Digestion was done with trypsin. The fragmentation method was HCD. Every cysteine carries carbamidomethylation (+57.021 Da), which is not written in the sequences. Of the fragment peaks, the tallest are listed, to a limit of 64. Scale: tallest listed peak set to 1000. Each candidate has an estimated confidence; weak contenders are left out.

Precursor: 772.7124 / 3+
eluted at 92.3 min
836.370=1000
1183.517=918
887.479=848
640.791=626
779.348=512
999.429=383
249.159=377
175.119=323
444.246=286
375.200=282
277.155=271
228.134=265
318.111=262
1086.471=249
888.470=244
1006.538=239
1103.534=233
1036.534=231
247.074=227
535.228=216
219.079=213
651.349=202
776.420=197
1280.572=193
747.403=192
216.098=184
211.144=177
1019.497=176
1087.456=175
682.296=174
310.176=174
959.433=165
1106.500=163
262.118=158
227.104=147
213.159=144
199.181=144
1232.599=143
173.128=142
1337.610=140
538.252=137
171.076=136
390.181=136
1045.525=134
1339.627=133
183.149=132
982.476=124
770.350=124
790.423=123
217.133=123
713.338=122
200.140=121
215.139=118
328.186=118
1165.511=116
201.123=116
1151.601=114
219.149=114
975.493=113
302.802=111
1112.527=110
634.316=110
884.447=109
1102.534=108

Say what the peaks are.
internal IS-28 at 173.13, y1 at 175.12, internal LN-28 at 200.14, internal IS at 201.12, internal SQ at 216.10, internal LN at 228.13, a2 at 249.16, internal NF at 262.12, b2 at 277.16, y3 at 375.20, y6^2 at 390.18, y4 at 535.23, b5-17 at 634.32, y11^2 at 640.79, b5 at 651.35, y5 at 682.30, b6-17 at 747.40, y6 at 779.35, y7 at 836.37, y8 at 999.43, b9 at 1036.53, y9 at 1086.47, y10-18 at 1165.51, y10 at 1183.52, y11 at 1280.57, y12 at 1337.61

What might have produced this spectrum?
YLLNFISQGPPSYGPFCAER
Assignment confidence: almost certain

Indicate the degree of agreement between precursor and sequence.
The mass error is +4.7 ppm, as the calculated m/z is 772.7088.

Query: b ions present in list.
b2, b5 and b9.

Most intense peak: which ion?
m/z 836.370 is assigned as y7, that is, the last 7 residues (GPFCAER), charge 1+.

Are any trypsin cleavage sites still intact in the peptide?
It has none.